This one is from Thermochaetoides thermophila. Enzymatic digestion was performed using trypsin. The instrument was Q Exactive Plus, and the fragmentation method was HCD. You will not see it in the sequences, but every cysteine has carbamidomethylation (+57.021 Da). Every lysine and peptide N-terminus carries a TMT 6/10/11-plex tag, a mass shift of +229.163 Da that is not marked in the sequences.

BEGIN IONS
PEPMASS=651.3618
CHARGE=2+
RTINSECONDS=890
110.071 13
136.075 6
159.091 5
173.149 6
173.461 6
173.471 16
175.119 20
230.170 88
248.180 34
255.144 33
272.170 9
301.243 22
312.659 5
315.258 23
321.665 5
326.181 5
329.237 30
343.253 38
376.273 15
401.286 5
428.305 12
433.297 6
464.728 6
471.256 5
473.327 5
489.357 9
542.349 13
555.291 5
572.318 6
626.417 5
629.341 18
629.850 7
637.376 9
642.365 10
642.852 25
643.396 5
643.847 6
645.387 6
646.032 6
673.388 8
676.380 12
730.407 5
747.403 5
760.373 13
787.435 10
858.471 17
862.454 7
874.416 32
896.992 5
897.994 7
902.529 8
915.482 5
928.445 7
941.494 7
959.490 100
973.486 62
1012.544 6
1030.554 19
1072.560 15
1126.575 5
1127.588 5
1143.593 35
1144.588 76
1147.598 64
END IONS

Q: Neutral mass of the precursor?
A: The value is 1300.709 Da, the product of (m/z − 1.00728) and 2.

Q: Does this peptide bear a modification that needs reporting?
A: None.

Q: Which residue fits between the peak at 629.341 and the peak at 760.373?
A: Between the peaks lies a gap of 131.032, matching methionine (M), for which the residue mass is 131.040.

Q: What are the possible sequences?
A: VVNMGGATAPR, 99%

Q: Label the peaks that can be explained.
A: y1 175.119 | y2 272.170 | y6 572.318 | y7 629.341 | y8 760.373 | y9 874.416 | y10 973.486 | b1 329.237 | b2 428.305 | b3 542.349 | b4 673.388 | b5 730.407 | b6 787.435 | b7 858.471 | b9 1030.554 | y2-NH3 255.144 | y3-NH3 326.181 | y6-NH3 555.291 | b8-H2O 941.494 | b9-H2O 1012.544 | a1 301.243 | precursor-H2O(2+) 642.365 | precursor-NH3(2+) 642.852 | cleaved tag 230.170

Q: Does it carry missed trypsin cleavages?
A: No site was missed.

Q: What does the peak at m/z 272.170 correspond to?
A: m/z 272.170 = y2; the last 2 residues (PR), charge 1+.

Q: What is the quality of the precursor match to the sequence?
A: The error is -2.6 ppm, given a calculated m/z of 651.3635.